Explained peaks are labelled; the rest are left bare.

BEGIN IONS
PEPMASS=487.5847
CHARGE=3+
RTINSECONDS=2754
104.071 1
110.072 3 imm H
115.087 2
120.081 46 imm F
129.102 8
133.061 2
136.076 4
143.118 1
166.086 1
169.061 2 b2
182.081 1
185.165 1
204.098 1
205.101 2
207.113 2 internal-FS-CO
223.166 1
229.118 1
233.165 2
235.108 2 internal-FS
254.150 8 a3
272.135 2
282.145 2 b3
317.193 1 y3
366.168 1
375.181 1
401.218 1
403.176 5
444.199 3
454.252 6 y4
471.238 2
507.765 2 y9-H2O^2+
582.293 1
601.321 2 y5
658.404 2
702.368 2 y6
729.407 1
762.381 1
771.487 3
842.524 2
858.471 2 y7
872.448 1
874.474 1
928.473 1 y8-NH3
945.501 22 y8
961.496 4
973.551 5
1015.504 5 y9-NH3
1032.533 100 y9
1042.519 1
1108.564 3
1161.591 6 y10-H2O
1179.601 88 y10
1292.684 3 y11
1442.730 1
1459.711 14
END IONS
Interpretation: [Gln->pyro-Glu]-QGIFSSRTFHRAA [0.99]
Explained intensity: 78%; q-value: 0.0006; Protein: Secretory carrier-associated membrane protein 2 (SCAMP2, O15127); Position in protein: 306-318

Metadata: Species in the dataset: Homo sapiens and Human immunodeficiency virus 1. Experimental condition: strain: CD4.221-C*12:02; material: B lymphoblastoid cells; treatment: HIV-1 NL4-3 PolV472A infection; genotype: virus Pol V472A mutant; time: 3 days post infection; extract: HLA class I peptides (W6/32 immunoprecipitation); fraction: even fraction pool. No protease was used to prepare these peptides. Source instrument: Q Exactive HF.